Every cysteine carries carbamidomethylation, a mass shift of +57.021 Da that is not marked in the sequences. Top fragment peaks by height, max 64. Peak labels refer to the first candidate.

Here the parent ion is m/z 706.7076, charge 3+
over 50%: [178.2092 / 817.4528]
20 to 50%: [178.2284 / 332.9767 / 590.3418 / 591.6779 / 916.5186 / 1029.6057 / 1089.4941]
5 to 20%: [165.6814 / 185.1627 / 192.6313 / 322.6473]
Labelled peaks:
mz,ion
185.1627,a2
817.4528,y6
916.5186,y7
1029.6057,y8
1089.4941,b9
Ranked matches: {"VLEDQFDEIIVDIATK[+114.0429]R": "60%"}
Observed mass: 2117.101 Da

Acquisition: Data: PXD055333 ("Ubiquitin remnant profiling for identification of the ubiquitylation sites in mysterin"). The sample originates from Homo sapiens. Recorded for this sample: strain: HEK293T; material: cells; genotype: mysterin ATPase mutant (K2426A/K2775A) overexpression; extract: K-ε-GG ubiquitin remnant peptide enrichment. Protease: trypsin. For these measurements the instrument was Orbitrap Fusion Lumos and fragmentation was done by HCD.